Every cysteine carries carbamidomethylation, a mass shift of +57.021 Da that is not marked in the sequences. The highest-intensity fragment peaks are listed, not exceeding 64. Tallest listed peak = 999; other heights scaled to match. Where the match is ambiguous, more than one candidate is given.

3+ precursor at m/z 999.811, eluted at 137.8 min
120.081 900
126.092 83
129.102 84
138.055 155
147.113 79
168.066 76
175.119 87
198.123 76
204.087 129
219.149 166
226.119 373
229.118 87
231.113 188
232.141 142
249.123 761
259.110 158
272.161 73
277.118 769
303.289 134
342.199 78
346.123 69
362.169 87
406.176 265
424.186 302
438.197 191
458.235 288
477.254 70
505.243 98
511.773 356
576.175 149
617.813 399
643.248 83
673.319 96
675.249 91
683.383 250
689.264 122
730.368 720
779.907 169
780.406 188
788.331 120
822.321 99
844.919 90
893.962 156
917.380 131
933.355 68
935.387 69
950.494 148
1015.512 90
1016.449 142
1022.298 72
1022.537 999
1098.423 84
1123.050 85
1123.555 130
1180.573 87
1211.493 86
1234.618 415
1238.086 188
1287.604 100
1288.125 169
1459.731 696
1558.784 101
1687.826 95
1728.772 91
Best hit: EFFVDDSEEIVEVPQPDPNQPKPEGR
Match confidence: 0.99
Lower-ranked matches: none
Theoretical neutral mass: 2996.4040 Da; Bond coverage: 16 of 25; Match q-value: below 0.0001; From protein: Disco-interacting protein 2 homolog B (DIP2B, Q9P265); Protein positions: 294-319; Observed mass: 2996.411 Da; Residues the ladder does not order: E1-F2, S7-E9, P14-Q15, P16-D17, P18-Q20, P21-K22, P23-E24
Interpreted peaks:
- y1, 175.119
- y2, 232.141
- y4, 458.235
- y6, 683.383
- y6^2, 342.199
- y9, 1022.537
- y9^2, 511.773
- y11, 1234.618
- y11^2, 617.813
- y13, 1459.731
- y13^2, 730.368
- y14, 1558.784
- y14^2, 779.907
- y15, 1687.826
- y16^2, 893.962
- y17^2, 950.494
- y20^2, 1123.050
- y21^2, 1180.573
- y22^2, 1238.086
- y23^2, 1287.604
- b2, 277.118
- b3, 424.186
- b9, 1098.423
- b10, 1211.493
- y12-17^2, 673.319
- b2-18, 259.110
- b3-18, 406.176
- b4-18, 505.243
- b7-18, 822.321
- a2, 249.123
- internal-PQ-28, 198.123
- internal-PQ, 226.119
- internal-VE, 229.118
- internal-SEE, 346.123
- internal-FVD, 362.169
- internal-PQPD, 438.197
- immonium F, 120.081
- y14^2 M+1, 780.406
- y20^2 M+1, 1123.555

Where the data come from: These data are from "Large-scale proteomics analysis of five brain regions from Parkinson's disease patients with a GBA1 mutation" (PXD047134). The sample analysed here came from Homo sapiens. Sample details: material: brain tissue; clinical group: idiopathic Parkinson's disease. Digestion protease: trypsin. Instrument: Q Exactive HF, HCD.